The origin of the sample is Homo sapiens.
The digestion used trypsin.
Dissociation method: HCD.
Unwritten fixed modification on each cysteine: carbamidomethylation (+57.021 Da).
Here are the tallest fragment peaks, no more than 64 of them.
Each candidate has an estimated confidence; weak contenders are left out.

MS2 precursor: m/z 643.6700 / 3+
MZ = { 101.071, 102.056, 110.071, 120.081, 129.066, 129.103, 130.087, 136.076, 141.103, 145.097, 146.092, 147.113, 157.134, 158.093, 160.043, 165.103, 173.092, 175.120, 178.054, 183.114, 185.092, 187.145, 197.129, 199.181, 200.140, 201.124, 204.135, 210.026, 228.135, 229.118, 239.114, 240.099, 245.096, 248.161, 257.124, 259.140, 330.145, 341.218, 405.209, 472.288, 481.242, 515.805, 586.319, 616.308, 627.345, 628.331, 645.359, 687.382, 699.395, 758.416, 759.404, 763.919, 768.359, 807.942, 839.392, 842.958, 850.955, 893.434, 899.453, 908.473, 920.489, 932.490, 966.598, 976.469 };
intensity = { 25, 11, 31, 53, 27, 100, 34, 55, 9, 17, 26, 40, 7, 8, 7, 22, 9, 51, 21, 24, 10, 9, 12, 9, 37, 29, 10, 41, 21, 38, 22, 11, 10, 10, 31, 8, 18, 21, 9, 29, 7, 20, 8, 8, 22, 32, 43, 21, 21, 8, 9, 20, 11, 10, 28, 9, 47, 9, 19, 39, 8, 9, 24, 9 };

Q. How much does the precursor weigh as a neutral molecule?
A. Taking the proton mass 1.00728 off the m/z and then multiplying by 3 gives 1927.988 Da.

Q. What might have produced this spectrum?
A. LDSSELLRQEANTPVTR (firm, 99%)

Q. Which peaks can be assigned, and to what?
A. 175.120 [y(1)] | 850.955 [y(15)++] | 908.473 [y(16)++] | 229.118 [b(2)] | 201.124 [a(2)] | 472.288 [y(4)] | 101.071 [immonium Q] | 228.135 [y(4)-NH3++] | 699.395 [y(12)++] | 687.382 [y(6)] | 763.919 [y(13)++] | 899.453 [y(16)-H2O++] | 102.056 [immonium E] | 259.140 [y(2)-NH3] | 586.319 [y(10)++] | 158.093 [y(1)-NH3] | 758.416 [y(7)]

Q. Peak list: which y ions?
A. y1, y4, y6, y7, y10, y12, y13, y15 and y16.

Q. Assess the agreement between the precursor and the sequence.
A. Expected m/z 643.6727; deviation -4.2 ppm.

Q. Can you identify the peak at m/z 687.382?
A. The annotation at m/z 687.382 is y(6), which stands for the last 6 residues (NTPVTR), charge 1+.